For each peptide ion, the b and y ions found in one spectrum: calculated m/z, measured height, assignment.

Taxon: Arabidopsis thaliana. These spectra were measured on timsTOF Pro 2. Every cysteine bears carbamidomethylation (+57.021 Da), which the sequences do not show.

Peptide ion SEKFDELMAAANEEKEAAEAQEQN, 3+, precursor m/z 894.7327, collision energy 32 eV
261.119	729	y2
390.162	669	y3
518.221	999	y4
589.258	500	y5
718.300	435	y6
780.842	206	y14^2
789.337	339	y7
849.399	275	b7
911.912	651	b16^2
947.430	321	b17^2
980.439	339	b8
982.949	522	b18^2
1038.463	733	y19^2
1047.470	664	b19^2
1051.476	293	b9
1082.989	541	b20^2
1117.512	600	y10
1147.018	513	b21^2
1193.551	147	b11
1211.539	385	b22^2
1275.569	522	b23^2

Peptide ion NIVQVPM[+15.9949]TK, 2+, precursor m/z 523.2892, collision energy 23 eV
327.203	999	b3
492.249	560	y4
591.317	663	y5
719.376	190	y6
818.444	568	y7

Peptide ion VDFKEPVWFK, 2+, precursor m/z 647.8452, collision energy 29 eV
294.181	805	y2
480.261	751	y3
490.266	999	b4
579.329	666	y4
619.309	511	b5
676.382	449	y5
805.424	581	y6
815.430	627	b7
933.519	604	y7
1001.509	480	b8
1080.588	449	y8
1148.578	356	b9

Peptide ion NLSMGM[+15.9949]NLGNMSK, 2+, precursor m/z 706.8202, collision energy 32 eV
228.134	519	b2
234.145	531	y2
315.166	506	b3
365.185	435	y3
479.228	501	y4
503.228	468	b5
536.250	844	y5
649.334	589	y6
650.264	999	b6
763.377	506	y7
764.307	447	b7
877.391	405	b8
910.412	201	y8
967.434	606	y9
1098.474	807	y10
1179.495	422	b11
1185.506	619	y11

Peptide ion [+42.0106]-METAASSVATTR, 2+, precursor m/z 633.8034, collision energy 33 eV
303.101	692	b2
377.214	275	y3
404.149	525	b3
448.251	897	y4
546.223	621	b5
547.320	224	y5
633.255	704	b6
634.352	506	y6
721.384	737	y7
792.421	429	y8
863.458	871	y9
964.506	756	y10
1093.548	999	y11

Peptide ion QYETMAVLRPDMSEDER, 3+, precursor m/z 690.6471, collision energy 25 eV
304.162	340	y2
489.695	999	y8^2
567.746	362	y9^2
624.288	555	y10^2
635.263	55	y5
673.822	615	y11^2
709.341	549	y12^2
724.297	543	b6
766.304	230	y6
774.861	560	y13^2
825.385	555	y14^2
978.383	450	y8

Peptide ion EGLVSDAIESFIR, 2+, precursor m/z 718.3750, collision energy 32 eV
522.303	297	y4
651.346	999	y5
672.320	622	b7
764.430	507	y6
785.404	420	b8
835.467	159	y7
950.494	485	y8
1037.526	637	y9
1136.595	442	y10

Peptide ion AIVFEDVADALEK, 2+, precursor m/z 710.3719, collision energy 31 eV
284.197	843	b3
560.308	812	b5
575.304	552	y5
646.341	822	y6
675.335	552	b6
745.409	531	y7
774.403	583	b7
860.436	884	y8
960.467	312	b9
989.479	958	y9
1136.547	999	y10
1235.615	375	y11

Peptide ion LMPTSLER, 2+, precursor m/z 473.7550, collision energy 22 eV
245.132	225	b2
304.162	99	y2
443.232	121	b4
504.278	154	y4
605.325	343	y5
702.378	999	y6
833.419	120	y7